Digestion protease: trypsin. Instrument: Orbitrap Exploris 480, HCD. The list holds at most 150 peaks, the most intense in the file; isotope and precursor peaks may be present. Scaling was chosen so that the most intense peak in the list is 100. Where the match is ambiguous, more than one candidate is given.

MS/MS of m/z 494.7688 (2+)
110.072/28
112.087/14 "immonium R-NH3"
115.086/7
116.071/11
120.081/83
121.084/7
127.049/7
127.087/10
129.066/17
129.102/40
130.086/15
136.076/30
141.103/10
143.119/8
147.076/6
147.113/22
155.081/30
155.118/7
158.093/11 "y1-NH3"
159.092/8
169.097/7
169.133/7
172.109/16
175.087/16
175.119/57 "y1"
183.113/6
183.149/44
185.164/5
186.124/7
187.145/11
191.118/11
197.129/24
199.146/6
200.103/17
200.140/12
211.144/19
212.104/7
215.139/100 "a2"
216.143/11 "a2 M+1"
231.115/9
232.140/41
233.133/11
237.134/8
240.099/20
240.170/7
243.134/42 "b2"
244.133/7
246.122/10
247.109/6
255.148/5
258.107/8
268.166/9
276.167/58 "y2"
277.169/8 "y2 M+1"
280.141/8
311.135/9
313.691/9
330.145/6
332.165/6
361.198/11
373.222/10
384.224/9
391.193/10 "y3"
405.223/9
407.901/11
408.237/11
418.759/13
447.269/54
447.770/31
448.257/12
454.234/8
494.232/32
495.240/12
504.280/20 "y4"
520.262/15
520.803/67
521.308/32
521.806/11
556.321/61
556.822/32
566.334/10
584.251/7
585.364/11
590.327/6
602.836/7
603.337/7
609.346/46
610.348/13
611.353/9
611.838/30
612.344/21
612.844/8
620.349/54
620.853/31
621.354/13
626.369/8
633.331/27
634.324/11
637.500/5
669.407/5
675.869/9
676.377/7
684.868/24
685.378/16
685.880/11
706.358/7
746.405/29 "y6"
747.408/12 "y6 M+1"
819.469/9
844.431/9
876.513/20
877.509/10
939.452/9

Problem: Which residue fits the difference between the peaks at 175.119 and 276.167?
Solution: Observed difference: 101.048. Matching residue: threonine (T). Residue mass: 101.048.

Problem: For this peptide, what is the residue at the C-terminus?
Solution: R, arginine.

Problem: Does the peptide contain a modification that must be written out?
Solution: None to report.

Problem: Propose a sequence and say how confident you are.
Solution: EILELDTR
Match confidence: 99%